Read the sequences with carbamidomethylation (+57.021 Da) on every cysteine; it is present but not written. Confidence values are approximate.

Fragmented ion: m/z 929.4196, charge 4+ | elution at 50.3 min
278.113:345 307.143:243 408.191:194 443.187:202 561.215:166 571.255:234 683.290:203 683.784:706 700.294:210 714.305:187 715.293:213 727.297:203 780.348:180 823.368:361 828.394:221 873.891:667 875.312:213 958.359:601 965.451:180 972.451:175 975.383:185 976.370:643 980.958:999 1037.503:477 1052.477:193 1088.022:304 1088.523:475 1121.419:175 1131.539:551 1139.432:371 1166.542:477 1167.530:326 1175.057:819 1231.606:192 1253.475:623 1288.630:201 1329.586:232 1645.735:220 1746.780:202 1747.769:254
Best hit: TPQN[Deamidated]SADCTYNLSSTLTLTSTQYNSHKEYTCK, 60%; else TPQ[Deamidated]NSADCTYNLSSTLTLTSTQYNSHKEYTCK, 30%
These differ only in where the modification sits.
Observed mass: 3713.649 Da
Fragment matches (first sequence): y2 = 307.143 | y3 = 408.191 | y4 = 571.255 | y5 = 700.294 | y6 = 828.394 | y7 = 965.451 | y8 = 1052.477 | y10 = 1329.586 | y13 = 1645.735 | y13 2+ = 823.368 | y14 = 1746.780 | y14 2+ = 873.891 | y16 2+ = 980.958 | y17 2+ = 1037.503 | y18 2+ = 1088.022 | y19 2+ = 1131.539 | y20 2+ = 1175.057 | y21 2+ = 1231.606 | y22 2+ = 1288.630 | b7 = 715.293 | b8 = 875.312 | b9 = 976.370 | b10 = 1139.432 | b11 = 1253.475 | y16-NH3 2+ = 972.451 | b9-H2O = 958.359 | b10-H2O = 1121.419 | int(YN) = 278.113 | y18 2+ isotope = 1088.523 | y14 isotope = 1747.769

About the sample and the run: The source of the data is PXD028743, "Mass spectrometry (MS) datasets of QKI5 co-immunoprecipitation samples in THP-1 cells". The sample was obtained from Homo sapiens. Sample details: strain: THP-1; material: nuclear lysate; treatment: anti-QKI5 immunoprecipitation. Digested with trypsin. Note that the data were acquired on Q Exactive with HCD fragmentation.